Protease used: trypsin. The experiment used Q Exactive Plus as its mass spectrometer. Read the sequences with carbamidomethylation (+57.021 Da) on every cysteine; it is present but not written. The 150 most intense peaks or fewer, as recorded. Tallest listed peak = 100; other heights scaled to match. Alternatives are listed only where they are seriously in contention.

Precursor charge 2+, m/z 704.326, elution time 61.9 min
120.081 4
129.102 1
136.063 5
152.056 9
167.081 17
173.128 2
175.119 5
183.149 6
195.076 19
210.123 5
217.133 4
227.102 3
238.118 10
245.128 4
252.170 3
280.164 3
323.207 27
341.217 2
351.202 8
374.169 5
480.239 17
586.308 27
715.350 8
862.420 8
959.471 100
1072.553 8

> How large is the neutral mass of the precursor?
The value is 1406.637 Da, the product of (m/z − 1.00728) and 2.

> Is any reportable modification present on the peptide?
Yes, as follows: phosphorylation on S2.

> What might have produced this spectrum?
AS[Phospho]PLPFEPWQR
Conf.: secure

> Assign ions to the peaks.
959.471 [y(7)]; 586.308 [y(4)]; 480.239 [y(7)(2+)]; 238.118 [b(3)-98]; 351.202 [b(4)-98]; 862.420 [y(6)]; 715.350 [y(5)]; 1072.553 [y(8)]; 175.119 [y(1)]; 374.169 [int PFE]; 217.133 [int PF-28]; 245.128 [int PF]; 120.081 [imm. F]; 227.102 [int EP]

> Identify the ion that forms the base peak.
The peak at m/z 959.471 is the ion y(7), which here means the last 7 residues (PFEPWQR), charge 1+.

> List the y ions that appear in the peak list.
y1, y4, y5, y6, y7 and y8.